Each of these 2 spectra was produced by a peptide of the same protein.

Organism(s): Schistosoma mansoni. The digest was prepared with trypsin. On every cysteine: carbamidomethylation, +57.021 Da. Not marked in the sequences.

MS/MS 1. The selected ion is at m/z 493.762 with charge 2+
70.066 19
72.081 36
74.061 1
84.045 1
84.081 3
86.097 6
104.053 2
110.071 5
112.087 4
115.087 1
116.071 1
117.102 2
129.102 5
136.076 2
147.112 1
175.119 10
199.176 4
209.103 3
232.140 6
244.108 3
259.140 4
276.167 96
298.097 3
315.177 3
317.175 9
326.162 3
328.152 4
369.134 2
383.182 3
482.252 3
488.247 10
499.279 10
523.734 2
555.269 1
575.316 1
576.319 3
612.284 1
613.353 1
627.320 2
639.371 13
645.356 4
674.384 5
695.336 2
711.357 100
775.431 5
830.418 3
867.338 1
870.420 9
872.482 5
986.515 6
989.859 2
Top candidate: VGWRPDTR
Match confidence: 99%
Ions assigned:
70.066 Imm-P
72.081 Imm-V
74.061 Imm-T
112.087 Imm-R-NH3
129.102 a(2)
175.119 y(1)
244.108 int GW
259.140 y(2)-NH3
276.167 y(2)
482.252 b(4)-NH3
488.247 y(4)
499.279 b(4)
555.269 int WRPD
627.320 y(5)-NH3
711.357 b(6)
870.420 y(7)-NH3
986.515 precursor
Probable co-eluting peptide: VCHAHPTVSEALR (3+), giving y(5) 575.316, y(6) 674.384, y(7) 775.431, y(8) 872.482

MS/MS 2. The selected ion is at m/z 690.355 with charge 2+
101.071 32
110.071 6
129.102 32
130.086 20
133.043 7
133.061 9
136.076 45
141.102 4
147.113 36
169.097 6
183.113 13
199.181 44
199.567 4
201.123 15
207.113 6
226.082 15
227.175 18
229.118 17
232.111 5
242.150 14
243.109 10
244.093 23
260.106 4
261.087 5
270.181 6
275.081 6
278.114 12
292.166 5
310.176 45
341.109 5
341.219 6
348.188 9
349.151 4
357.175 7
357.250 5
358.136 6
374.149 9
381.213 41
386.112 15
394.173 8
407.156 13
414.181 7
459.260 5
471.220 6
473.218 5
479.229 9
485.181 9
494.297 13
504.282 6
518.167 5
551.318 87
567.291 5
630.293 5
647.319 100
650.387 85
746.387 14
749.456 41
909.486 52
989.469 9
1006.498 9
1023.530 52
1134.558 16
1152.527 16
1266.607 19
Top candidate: IDQNCVVGLAYK
Match confidence: 99%
Ions assigned:
101.071 Imm-Q
129.102 y(1)-H2O
130.086 y(1)-NH3
133.043 Imm-C(cam)
136.076 Imm-Y
147.113 y(1)
201.123 a(2)
229.118 b(2)
232.111 int CV-CO
242.150 int GLA
243.109 int QN
244.093 int DQ
260.106 int CV
270.181 int VGL
275.081 int NC
292.166 y(2)-H2O
310.176 y(2)
341.219 int VGLA
357.175 b(3)
358.136 int DQN
374.149 int NCV
381.213 y(3)
471.220 b(4)
473.218 int NCVV
494.297 y(4)
518.167 int DQNC
551.318 y(5)
650.387 y(6)
749.456 y(7)
909.486 y(8)
1006.498 y(9)-NH3
1023.530 y(9)
1134.558 y(10)-NH3
1266.607 y(11)

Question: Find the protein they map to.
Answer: Voltage-dependent anion-selective channel,putative (G4M1U8).

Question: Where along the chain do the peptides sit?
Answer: VGWRPDTR (207-214), IDQNCVVGLAYK (236-247).

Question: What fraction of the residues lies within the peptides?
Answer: Of the 282 residues in the protein, the peptides cover 20, or 7%.